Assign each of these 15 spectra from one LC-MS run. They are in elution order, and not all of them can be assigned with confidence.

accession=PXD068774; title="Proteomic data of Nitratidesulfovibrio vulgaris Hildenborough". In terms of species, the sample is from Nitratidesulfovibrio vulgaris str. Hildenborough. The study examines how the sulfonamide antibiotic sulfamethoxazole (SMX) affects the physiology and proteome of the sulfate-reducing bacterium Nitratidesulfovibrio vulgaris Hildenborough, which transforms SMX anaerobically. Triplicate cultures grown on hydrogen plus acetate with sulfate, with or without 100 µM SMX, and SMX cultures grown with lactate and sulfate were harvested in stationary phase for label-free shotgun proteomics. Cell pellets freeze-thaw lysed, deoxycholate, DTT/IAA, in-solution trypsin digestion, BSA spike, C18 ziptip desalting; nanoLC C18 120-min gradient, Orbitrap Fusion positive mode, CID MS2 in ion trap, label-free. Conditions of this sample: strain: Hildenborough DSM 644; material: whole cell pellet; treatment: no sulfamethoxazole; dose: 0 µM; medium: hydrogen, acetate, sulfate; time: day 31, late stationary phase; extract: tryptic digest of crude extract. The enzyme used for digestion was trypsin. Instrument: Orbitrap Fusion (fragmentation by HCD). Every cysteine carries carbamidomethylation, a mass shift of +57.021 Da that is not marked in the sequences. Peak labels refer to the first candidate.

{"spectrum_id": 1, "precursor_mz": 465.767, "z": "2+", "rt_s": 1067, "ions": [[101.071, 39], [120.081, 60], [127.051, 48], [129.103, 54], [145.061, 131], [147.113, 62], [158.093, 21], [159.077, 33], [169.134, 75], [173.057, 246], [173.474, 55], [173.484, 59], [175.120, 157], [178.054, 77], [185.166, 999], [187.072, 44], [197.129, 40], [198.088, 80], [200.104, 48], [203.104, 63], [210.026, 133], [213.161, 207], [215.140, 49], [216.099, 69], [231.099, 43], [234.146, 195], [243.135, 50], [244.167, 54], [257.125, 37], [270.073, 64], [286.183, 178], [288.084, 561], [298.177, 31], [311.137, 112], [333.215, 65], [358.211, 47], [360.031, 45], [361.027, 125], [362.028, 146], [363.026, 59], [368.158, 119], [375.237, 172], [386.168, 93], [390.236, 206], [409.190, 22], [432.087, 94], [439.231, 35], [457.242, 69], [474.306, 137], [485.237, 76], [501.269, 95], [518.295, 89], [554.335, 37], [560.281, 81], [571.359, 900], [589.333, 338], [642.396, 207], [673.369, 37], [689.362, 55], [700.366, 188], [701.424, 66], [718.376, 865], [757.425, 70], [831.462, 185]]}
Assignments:
* 101.071 = imm. Q
* 129.103 = y1-H2O
* 147.113 = y1
* 185.166 = a2
* 213.161 = b2
* 234.146 = y2
* 257.125 = internal-AQG
* 333.215 = y3
* 386.168 = internal-EAQG
* 390.236 = y4
* 501.269 = y5-NH3
* 518.295 = y5
* 589.333 = y6
* 700.366 = y7-H2O
* 718.376 = y7
* 831.462 = y8
Best candidate: VIEAQGVSK
Probability correct: 0.99
Alternatives: n/a
Elemental formula: C40H71N11O14; Intensity explained: 42%
Probable second peptide in the scan: DGDAPVTVR (2+), giving b2 173.057, y1 175.120, b3 288.084, y3 375.237, y4 474.306, y5 571.359, y6 642.396, y7 757.425

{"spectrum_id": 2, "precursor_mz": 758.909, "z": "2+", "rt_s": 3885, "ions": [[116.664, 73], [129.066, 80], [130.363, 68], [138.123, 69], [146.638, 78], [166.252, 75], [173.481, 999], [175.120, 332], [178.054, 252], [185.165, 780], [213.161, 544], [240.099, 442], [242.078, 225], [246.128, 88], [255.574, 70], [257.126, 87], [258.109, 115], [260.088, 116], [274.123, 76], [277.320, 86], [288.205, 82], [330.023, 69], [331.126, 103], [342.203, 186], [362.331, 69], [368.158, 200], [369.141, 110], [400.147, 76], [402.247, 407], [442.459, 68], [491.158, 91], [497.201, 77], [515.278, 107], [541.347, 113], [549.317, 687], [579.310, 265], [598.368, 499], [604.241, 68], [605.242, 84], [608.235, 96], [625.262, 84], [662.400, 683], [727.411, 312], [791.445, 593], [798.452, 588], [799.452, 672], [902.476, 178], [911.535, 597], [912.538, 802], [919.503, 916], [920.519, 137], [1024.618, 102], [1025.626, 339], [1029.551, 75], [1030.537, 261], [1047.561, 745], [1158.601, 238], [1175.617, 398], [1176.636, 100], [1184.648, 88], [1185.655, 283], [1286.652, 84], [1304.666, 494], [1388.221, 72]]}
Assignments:
* 175.120 = y1
* 185.165 = a2
* 213.161 = b2
* 240.099 = internal-EQ-H2O
* 257.126 = internal-QQ
* 258.109 = internal-EQ
* 288.205 = y2
* 342.203 = b3
* 402.247 = y3
* 515.278 = y8-H2O 2+
* 549.317 = y4
* 579.310 = y9-H2O 2+
* 662.400 = y5
* 791.445 = y6
* 902.476 = y7-NH3
* 919.503 = y7
* 1029.551 = y8-H2O
* 1030.537 = y8-NH3
* 1047.561 = y8
* 1158.601 = y9-NH3
* 1175.617 = y9
* 1286.652 = y10-H2O
* 1304.666 = y10
Best candidate: LVEQQQELFNLR
Probability correct: 0.99
Alternatives: n/a
Elemental formula: C67H109N19O21; Intensity explained: 51%
Probable second peptide in the scan: DSGACILAEGPGIVR (2+), giving b3 260.088, b4 331.126, b5 491.158, y5 541.347, y6 598.368, b6 604.241, y7 727.411, y8 798.452, y9 911.535, y10 1024.618, y11 1184.648

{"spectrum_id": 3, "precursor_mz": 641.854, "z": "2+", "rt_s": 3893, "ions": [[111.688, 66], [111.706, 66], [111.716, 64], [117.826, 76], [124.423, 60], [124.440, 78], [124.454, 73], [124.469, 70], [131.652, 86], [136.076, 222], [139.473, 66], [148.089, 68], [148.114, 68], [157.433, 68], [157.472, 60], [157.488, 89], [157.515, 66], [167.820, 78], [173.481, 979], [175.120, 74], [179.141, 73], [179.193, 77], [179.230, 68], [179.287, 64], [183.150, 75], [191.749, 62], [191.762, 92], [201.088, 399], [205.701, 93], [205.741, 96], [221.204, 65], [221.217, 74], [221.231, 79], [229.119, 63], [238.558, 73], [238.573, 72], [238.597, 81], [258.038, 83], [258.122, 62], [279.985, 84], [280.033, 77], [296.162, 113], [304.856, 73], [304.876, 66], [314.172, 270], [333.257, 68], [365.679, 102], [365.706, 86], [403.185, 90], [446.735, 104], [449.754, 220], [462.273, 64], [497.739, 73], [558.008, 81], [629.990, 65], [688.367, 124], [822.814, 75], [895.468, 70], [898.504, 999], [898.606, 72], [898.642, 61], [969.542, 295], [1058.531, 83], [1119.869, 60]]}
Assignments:
* 175.120 = y1
* 201.088 = b2
* 296.162 = b3-H2O
* 314.172 = b3
* 449.754 = y8 2+
* 688.367 = y6
* 898.504 = y8
* 969.542 = y9
Best candidate: EALAPIEEAIAR
Probability correct: 0.90
Alternatives: n/a
Elemental formula: C56H95N15O19; Intensity explained: 32%

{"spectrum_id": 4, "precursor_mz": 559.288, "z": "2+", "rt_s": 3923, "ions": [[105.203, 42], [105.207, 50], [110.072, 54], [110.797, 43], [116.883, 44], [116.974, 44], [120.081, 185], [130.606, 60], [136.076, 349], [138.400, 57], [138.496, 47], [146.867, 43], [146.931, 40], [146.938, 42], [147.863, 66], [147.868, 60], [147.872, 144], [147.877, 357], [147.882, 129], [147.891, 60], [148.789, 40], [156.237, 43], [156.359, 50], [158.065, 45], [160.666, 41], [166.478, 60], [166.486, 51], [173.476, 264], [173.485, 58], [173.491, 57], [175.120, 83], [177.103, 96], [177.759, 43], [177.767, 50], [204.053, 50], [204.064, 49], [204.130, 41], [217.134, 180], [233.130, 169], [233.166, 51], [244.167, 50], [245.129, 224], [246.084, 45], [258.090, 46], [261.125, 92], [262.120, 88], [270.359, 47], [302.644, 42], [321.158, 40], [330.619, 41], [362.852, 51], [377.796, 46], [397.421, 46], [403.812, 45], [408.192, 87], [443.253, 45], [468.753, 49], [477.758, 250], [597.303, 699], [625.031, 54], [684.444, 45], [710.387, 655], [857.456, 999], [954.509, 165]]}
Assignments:
* 120.081 = imm. F
* 136.076 = imm. Y
* 175.120 = y1
* 217.134 = internal-PF-CO
* 233.130 = a2
* 245.129 = internal-PF
* 261.125 = b2
* 321.158 = y2-NH3
* 408.192 = b3
* 468.753 = y8-H2O 2+
* 477.758 = y8 2+
* 597.303 = y5
* 710.387 = y6
* 857.456 = y7
* 954.509 = y8
Best candidate: YPFIGTTYR
Probability correct: 0.99
Alternatives: n/a
Elemental formula: C54H76N12O14; Intensity explained: 57%

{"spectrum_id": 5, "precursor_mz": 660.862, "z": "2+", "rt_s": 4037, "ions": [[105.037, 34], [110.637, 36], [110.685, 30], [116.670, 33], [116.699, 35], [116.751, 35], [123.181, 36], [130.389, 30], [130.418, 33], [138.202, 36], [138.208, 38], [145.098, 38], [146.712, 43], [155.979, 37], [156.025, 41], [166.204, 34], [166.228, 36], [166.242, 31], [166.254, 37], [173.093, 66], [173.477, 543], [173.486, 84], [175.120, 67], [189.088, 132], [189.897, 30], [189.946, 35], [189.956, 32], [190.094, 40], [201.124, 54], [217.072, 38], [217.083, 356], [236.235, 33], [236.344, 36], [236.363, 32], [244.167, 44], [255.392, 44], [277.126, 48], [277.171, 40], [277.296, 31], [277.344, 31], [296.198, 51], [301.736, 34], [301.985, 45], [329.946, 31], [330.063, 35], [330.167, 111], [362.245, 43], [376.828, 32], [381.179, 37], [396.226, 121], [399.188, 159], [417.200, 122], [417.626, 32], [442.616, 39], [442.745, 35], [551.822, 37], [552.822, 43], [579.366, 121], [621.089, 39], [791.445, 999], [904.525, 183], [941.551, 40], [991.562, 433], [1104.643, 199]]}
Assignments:
* 175.120 = y1
* 189.088 = a2
* 201.124 = internal-IS
* 217.083 = b2
* 330.167 = b3
* 396.226 = y6 2+
* 399.188 = b4-H2O
* 417.200 = b4
* 552.822 = y9 2+
* 579.366 = y4
* 791.445 = y6
* 904.525 = y7
* 991.562 = y8
* 1104.643 = y9
Best candidate: SEISLPDYLKR
Probability correct: 0.99
Alternatives: n/a
Elemental formula: C59H97N15O19; Intensity explained: 56%

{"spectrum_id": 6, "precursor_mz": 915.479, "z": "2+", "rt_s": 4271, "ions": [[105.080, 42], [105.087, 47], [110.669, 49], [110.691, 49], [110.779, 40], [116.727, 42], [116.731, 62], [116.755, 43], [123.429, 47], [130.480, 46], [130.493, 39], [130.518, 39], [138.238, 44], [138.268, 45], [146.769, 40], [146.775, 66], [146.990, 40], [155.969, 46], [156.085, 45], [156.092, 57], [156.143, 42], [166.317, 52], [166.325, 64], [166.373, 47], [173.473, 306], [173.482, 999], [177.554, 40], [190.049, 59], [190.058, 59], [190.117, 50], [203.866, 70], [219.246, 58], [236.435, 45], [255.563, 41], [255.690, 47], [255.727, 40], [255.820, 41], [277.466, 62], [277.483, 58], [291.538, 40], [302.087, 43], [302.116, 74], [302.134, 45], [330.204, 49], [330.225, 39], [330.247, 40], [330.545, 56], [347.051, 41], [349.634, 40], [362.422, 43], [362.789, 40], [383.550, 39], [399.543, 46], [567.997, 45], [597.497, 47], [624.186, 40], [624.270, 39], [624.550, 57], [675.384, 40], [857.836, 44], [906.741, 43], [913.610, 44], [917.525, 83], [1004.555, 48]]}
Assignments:
* 917.525 = y9
* 1004.555 = y10
Best candidate: IDAVNANQSPSAVLGFAR
Probability correct: 0.60
Alternatives: n/a

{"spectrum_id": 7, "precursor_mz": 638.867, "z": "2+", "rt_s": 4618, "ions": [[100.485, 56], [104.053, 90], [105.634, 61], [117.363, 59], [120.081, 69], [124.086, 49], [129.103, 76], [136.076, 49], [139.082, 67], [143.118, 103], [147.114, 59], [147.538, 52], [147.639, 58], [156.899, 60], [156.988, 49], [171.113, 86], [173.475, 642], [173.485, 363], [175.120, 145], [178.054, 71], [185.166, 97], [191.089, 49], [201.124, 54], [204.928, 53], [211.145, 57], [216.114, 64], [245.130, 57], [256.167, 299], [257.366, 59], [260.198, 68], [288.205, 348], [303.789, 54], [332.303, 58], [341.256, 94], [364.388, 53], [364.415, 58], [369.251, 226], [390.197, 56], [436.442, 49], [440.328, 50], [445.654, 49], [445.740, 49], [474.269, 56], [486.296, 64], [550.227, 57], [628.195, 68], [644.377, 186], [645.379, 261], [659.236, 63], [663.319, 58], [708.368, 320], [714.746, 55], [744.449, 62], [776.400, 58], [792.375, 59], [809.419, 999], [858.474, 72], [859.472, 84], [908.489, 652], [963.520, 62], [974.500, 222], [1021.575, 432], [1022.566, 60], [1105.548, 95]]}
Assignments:
* 120.081 = imm. F
* 129.103 = a2
* 175.120 = y1
* 201.124 = internal-VT
* 256.167 = b3
* 341.256 = a4
* 369.251 = b4
* 445.740 = y8-H2O 2+
* 708.368 = y6
* 809.419 = y7
* 908.489 = y8
* 1021.575 = y9
Best candidate: VGVLVTGTEVFR
Probability correct: 0.90
Alternatives: n/a
Elemental formula: C58H97N15O17; Intensity explained: 41%

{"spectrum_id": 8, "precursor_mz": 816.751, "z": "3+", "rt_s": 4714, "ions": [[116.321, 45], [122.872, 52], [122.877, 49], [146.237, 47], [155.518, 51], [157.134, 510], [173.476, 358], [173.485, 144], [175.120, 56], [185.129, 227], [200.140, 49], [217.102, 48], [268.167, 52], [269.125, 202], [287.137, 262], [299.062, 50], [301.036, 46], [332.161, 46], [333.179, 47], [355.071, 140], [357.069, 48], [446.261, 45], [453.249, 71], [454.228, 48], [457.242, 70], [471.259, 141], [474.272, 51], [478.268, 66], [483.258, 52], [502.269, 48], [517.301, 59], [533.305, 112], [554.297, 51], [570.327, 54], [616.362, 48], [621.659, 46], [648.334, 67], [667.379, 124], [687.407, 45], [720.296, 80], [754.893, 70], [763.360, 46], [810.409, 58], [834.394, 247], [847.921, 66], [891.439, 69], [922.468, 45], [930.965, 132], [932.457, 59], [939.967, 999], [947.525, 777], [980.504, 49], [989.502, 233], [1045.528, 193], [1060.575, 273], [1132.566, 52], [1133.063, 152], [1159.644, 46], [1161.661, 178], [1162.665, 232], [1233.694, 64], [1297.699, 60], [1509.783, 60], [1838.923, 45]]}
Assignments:
* 157.134 = a2
* 175.120 = y1
* 185.129 = b2
* 269.125 = internal-GTQ-H2O
* 287.137 = internal-GTQ
* 453.249 = b5-H2O
* 454.228 = b5-NH3
* 471.259 = b5
* 533.305 = y5
* 570.327 = b6
* 648.334 = y6
* 667.379 = b7
* 754.893 = y14 2+
* 763.360 = y7
* 810.409 = y15-H2O 2+
* 834.394 = y8
* 847.921 = y16 2+
* 891.439 = y17 2+
* 922.468 = b10-H2O
* 930.965 = y18-H2O 2+
* 939.967 = y18 2+
* 980.504 = y19-H2O 2+
* 989.502 = y19 2+
* 1060.575 = y10
* 1132.566 = y22 2+
* 1159.644 = y11
Best candidate: AIGTQVPSGEPDHVLIADDSASIR
Probability correct: 0.99
Alternatives: n/a
Elemental formula: C104H170N30O38; Intensity explained: 53%

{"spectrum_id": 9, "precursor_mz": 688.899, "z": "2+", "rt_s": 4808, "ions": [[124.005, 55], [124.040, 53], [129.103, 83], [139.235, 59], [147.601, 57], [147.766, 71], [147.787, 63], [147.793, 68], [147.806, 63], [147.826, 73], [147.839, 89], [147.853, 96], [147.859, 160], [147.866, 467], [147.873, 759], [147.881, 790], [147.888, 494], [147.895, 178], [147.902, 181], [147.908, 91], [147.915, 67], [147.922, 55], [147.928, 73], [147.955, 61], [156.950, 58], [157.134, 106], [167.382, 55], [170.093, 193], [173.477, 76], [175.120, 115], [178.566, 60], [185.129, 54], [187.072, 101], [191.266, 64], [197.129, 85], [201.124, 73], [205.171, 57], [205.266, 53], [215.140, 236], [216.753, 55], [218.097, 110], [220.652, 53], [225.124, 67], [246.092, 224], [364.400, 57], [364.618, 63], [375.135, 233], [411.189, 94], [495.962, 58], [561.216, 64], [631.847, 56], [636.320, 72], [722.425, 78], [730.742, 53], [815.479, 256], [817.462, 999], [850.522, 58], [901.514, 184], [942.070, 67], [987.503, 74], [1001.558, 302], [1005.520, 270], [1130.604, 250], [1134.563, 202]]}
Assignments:
* 129.103 = y1-H2O
* 157.134 = a2
* 185.129 = b2
* 411.189 = b4-NH3
* 722.425 = y6
* 850.522 = y7
Best candidate: AIENVKPHLEVK
Probability correct: 0.90
Alternatives: n/a
Elemental formula: C62H105N17O18; Intensity explained: 5%
Probable second peptide in the scan: NMEWQSLQALR (2+), giving y1 175.120, b2 246.092, b3 375.135, b4 561.216, y7 815.479, y8 1001.558

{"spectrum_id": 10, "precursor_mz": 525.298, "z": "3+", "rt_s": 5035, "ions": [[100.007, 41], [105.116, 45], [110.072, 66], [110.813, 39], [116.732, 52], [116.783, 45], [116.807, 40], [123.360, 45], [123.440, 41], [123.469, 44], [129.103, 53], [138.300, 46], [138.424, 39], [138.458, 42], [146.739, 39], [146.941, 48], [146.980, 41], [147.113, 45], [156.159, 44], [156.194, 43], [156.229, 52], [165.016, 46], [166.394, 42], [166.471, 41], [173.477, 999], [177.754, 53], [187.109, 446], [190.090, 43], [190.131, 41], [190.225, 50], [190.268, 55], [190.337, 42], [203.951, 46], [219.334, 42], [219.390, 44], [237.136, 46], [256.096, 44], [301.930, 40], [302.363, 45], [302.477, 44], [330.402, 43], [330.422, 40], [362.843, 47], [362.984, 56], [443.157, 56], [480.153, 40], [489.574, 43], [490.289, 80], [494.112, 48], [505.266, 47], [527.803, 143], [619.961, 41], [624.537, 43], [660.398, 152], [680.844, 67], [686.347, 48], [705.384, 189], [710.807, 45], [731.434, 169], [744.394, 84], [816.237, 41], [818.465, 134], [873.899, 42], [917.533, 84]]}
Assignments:
* 129.103 = y1-H2O
* 147.113 = y1
* 237.136 = y4-NH3 2+
* 490.289 = y4
* 660.398 = y6
* 705.384 = b15-H2O 2+
* 731.434 = y7
* 744.394 = b8
* 917.533 = y9
Best candidate: GKVLGSDSVAGLTEIK
Probability correct: 0.90
Alternatives: n/a
Elemental formula: C68H120N18O24; Intensity explained: 18%

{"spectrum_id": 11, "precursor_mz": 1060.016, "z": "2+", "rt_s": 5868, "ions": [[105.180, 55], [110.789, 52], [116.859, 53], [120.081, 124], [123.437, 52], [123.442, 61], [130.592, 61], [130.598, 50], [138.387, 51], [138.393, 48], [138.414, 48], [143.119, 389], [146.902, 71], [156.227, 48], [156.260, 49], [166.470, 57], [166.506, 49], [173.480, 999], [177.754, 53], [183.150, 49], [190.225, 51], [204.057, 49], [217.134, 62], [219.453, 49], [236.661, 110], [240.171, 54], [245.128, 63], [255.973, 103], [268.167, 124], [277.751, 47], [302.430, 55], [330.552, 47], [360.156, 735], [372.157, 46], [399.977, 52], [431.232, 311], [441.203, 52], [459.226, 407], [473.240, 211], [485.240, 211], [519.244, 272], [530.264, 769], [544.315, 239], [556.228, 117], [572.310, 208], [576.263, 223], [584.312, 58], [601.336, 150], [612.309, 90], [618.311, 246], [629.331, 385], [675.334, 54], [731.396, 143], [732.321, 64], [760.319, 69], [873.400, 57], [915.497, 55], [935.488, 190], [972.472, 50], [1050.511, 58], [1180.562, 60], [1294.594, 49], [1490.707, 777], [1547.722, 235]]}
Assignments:
* 120.081 = imm. F
* 441.203 = b5-H2O
* 459.226 = b5
* 530.264 = b6
Best candidate: NLGSSAITRPGDGFPGADVCK
Probability correct: 0.60
Alternatives: n/a

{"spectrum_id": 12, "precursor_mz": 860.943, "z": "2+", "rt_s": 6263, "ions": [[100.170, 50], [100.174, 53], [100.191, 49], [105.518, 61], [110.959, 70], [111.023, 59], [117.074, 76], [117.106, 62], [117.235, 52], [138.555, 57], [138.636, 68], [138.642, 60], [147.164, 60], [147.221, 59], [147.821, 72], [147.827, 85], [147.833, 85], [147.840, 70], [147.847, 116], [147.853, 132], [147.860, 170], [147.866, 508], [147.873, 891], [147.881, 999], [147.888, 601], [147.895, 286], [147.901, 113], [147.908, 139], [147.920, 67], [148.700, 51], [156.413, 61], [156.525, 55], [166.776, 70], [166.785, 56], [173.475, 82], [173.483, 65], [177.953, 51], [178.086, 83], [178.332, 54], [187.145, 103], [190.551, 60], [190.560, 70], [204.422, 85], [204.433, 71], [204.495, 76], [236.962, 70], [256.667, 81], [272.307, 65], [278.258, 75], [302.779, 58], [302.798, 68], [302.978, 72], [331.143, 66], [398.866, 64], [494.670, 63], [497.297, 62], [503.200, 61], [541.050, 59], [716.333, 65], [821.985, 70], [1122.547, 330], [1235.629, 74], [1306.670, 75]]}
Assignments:
* 187.145 = a2
* 1122.547 = y9
* 1235.629 = y10
* 1306.670 = y11
Best candidate: TLAEALFDTEENIVR
Probability correct: 0.60
Alternatives: n/a

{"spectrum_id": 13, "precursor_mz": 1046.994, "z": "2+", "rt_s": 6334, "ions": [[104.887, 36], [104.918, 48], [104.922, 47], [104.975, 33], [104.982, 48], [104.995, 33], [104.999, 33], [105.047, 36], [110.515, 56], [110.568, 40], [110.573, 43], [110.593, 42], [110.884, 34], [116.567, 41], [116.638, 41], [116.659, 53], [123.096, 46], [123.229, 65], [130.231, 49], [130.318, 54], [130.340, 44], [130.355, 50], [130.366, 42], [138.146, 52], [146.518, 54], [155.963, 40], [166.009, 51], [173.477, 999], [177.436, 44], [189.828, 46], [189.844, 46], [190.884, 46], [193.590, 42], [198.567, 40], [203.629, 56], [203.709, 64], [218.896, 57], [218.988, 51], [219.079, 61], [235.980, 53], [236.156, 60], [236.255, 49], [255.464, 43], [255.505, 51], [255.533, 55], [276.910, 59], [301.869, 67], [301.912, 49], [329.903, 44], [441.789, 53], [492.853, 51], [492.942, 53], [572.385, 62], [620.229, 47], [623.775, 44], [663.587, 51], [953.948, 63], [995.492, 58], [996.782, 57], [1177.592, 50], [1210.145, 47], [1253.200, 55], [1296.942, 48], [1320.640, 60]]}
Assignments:
* 953.948 = y17 2+
* 995.492 = y8
* 1320.640 = y11
Best candidate: SVPGDTESPLDELAWSFSR
Probability correct: 0.60
Alternatives: n/a

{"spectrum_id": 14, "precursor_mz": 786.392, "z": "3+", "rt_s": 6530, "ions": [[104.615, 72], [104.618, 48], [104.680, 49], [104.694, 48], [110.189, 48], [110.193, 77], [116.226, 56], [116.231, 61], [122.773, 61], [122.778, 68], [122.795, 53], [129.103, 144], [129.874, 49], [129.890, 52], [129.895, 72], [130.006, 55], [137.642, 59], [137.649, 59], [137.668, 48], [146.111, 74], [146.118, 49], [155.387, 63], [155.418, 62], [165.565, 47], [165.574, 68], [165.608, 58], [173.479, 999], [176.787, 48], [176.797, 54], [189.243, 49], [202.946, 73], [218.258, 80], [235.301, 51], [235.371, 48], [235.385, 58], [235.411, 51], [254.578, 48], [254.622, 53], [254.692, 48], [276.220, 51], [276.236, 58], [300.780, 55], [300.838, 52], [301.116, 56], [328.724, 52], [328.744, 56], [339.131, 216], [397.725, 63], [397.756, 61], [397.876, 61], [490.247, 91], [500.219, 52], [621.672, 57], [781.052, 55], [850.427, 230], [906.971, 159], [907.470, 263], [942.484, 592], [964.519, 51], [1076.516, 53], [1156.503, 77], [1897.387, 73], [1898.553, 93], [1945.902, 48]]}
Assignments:
* 301.116 = b3
* 490.247 = y4
* 850.427 = y17 2+
* 906.971 = y18 2+
* 907.470 = y18 2+ isotope
* 942.484 = y9
* 1156.503 = b12-H2O
Best candidate: QGDMILSGEGADIKPGNALPMSR
Probability correct: 0.60
Alternatives: n/a

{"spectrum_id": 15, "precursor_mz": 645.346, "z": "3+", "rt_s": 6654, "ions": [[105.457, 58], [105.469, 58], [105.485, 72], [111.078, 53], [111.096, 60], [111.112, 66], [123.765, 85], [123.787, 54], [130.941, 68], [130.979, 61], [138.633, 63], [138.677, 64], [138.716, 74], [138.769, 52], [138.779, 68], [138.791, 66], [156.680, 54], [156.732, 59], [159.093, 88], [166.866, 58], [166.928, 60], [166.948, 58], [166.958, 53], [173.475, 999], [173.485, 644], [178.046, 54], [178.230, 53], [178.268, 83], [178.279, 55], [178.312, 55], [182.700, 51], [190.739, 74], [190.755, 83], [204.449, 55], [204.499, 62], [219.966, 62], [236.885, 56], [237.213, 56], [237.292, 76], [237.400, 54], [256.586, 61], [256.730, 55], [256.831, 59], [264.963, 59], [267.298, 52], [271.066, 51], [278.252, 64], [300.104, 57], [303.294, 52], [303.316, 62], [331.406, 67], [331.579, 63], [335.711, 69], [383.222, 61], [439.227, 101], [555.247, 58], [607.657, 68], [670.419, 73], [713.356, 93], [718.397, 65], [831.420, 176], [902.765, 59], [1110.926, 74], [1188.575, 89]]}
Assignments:
* 831.420 = y7
* 1188.575 = y10
Best candidate: IPVVTHVDELGEEDLIR
Probability correct: 0.60
Alternatives: n/a